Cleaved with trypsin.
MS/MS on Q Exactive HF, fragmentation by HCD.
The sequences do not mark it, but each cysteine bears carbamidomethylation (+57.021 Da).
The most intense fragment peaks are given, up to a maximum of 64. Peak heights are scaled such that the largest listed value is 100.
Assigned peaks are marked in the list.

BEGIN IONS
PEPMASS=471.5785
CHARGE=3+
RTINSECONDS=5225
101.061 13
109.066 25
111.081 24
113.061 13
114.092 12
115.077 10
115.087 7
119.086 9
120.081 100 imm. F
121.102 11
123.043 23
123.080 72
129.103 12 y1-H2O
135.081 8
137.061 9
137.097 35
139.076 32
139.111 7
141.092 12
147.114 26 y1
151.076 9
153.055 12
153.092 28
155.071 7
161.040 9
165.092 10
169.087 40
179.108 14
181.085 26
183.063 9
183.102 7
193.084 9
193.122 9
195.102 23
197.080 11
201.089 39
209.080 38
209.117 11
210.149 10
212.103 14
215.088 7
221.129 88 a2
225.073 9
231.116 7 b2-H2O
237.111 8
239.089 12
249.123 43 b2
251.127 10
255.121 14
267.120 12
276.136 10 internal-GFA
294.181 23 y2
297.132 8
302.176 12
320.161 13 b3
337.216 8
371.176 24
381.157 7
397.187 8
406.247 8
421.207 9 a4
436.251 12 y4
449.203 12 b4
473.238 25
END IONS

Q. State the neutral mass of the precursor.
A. 1411.714 Da, the result of (m/z minus 1.00728) times 3.

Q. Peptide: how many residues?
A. 13 residues in total.

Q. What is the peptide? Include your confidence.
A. TFAEIPNGFAAFK
Estimated probability: 0.95

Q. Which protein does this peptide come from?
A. Protein fucoxanthin chlorophyll a/c protein (PTTT1_LOCUS28968, A0A8J9X526), residues 100 to 112 (not unique: other genes encoding it, 1).